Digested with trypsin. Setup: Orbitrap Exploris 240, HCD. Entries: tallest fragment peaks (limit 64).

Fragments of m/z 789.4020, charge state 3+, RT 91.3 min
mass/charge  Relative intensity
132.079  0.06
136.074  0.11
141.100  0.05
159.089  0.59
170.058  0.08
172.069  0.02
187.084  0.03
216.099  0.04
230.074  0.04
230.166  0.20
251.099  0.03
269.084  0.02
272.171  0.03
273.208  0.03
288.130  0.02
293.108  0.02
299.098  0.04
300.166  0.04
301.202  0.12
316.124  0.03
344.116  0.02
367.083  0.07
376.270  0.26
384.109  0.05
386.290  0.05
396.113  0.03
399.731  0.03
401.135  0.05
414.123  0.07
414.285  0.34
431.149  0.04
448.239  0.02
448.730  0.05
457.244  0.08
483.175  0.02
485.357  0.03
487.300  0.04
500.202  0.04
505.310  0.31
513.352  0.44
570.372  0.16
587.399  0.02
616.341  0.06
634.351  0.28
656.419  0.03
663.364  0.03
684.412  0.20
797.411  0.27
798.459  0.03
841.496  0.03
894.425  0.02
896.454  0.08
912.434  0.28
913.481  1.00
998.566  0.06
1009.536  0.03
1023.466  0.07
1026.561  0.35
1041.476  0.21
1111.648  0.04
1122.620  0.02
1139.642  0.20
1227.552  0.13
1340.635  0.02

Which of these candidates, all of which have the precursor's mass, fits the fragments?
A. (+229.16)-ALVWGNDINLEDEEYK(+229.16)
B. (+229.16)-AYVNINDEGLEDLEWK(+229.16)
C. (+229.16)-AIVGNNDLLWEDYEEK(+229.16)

Best fit: C
Matches among the b and y ions: 7 for A, 2 for B and 17 for C.

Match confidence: 99%
Peak identities:
* 376.27 = y1 +K(+229.16)
* 505.31 = y2 +E
* 634.35 = y3 +E
* 797.41 = y4 +Y
* 912.43 = y5 +D
* 1041.48 = y6 +E
* 1227.55 = y7 +W
* 1340.64 = y8 +L
* 301.20 = b1 +(+229.16)-A
* 414.29 = b2 +I
* 513.35 = b3 +V
* 570.37 = b4 +G
* 684.41 = b5 +N
* 798.46 = b6 +N
* 913.48 = b7 +D
* 1026.56 = b8 +L
* 1139.64 = b9 +L
* 487.30 = y2-18
* 616.34 = y3-18
* 894.43 = y5-18
* 1023.47 = y6-18
* 896.45 = b7-17
* 1009.54 = b8-17
* 1122.62 = b9-17
* 273.21 = a1
* 386.29 = a2
* 485.36 = a3
* 656.42 = a5
* 998.57 = a8
* 1111.65 = a9
* 172.07 = internal-GN
* 230.07 = internal-ND
* 272.17 = internal-LW-28
* 288.13 = internal-WE-28
* 293.11 = internal-YE
* 300.17 = internal-LW
* 316.12 = internal-WE
* 344.12 = internal-NND
* 401.14 = internal-GNND
* 431.15 = internal-WED
* 136.07 = immonium Y
* 159.09 = immonium W
* 230.17 = intact tag